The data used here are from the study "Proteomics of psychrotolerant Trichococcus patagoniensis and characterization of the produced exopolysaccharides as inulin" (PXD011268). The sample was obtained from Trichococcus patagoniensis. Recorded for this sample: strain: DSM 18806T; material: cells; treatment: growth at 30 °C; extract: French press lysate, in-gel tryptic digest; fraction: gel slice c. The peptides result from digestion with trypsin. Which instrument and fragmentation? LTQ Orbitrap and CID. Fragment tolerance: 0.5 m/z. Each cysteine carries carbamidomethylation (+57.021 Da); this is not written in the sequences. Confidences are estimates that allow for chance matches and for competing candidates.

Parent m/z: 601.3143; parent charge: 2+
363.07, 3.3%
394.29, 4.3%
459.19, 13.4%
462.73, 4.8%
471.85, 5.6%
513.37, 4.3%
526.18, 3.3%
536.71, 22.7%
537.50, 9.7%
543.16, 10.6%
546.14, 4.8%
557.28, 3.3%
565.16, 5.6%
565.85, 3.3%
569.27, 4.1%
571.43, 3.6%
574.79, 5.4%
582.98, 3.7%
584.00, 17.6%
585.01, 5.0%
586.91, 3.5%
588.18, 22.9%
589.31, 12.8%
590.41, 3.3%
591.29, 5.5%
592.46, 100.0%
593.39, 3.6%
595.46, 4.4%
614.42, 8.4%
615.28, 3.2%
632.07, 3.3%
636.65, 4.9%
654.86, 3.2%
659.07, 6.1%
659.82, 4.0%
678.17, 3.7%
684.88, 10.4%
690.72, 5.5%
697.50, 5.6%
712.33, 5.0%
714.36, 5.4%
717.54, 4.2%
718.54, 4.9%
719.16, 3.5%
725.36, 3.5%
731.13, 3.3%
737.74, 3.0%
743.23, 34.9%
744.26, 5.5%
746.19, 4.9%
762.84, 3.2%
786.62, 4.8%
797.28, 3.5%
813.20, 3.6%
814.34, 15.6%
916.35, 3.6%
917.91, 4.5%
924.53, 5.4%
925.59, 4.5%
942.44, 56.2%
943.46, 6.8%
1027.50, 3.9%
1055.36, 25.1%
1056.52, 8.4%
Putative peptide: ERQEAEAQIK, almost certain, 99%
Mods: none; Formula: C49H84N16O19; Theoretical neutral mass: 1200.6099 Da; Precursor error: +3.5 ppm; Bond coverage: 8 of 9; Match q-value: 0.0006; Protein: Membrane protein insertase YidC (yidC, A0A2T5IIH7); Location: 249-258; Protein's organism: Trichococcus patagoniensis; Neutral mass: 1200.614 Da; Residues whose order the peaks leave open: Q3-E4
Assignments:
363.07, 3.3% [n/a]
394.29, 4.3% [n/a]
459.19, 13.4% [y4]
462.73, 4.8% [n/a]
471.85, 5.6% [n/a]
513.37, 4.3% [n/a]
526.18, 3.3% [b4-NH3]
536.71, 22.7% [y9++]
537.50, 9.7% [n/a]
543.16, 10.6% [b4]
546.14, 4.8% [n/a]
557.28, 3.3% [n/a]
565.16, 5.6% [n/a]
565.85, 3.3% [n/a]
569.27, 4.1% [n/a]
571.43, 3.6% [n/a]
574.79, 5.4% [n/a]
582.98, 3.7% [n/a]
584.00, 17.6% [n/a]
585.01, 5.0% [n/a]
586.91, 3.5% [n/a]
588.18, 22.9% [y5]
589.31, 12.8% [n/a]
590.41, 3.3% [n/a]
591.29, 5.5% [n/a]
592.46, 100.0% [parent-H2O++]
593.39, 3.6% [n/a]
595.46, 4.4% [n/a]
614.42, 8.4% [b5]
615.28, 3.2% [b5 M+1]
632.07, 3.3% [n/a]
636.65, 4.9% [n/a]
654.86, 3.2% [n/a]
659.07, 6.1% [n/a]
659.82, 4.0% [n/a]
678.17, 3.7% [n/a]
684.88, 10.4% [n/a]
690.72, 5.5% [n/a]
697.50, 5.6% [n/a]
712.33, 5.0% [n/a]
714.36, 5.4% [n/a]
717.54, 4.2% [n/a]
718.54, 4.9% [n/a]
719.16, 3.5% [n/a]
725.36, 3.5% [n/a]
731.13, 3.3% [n/a]
737.74, 3.0% [n/a]
743.23, 34.9% [b6]
744.26, 5.5% [b6 M+1]
746.19, 4.9% [n/a]
762.84, 3.2% [n/a]
786.62, 4.8% [n/a]
797.28, 3.5% [b7-NH3]
813.20, 3.6% [n/a]
814.34, 15.6% [b7]
916.35, 3.6% [y8]
917.91, 4.5% [n/a]
924.53, 5.4% [n/a]
925.59, 4.5% [n/a]
942.44, 56.2% [b8]
943.46, 6.8% [b8 M+1]
1027.50, 3.9% [n/a]
1055.36, 25.1% [b9]
1056.52, 8.4% [b9 M+1]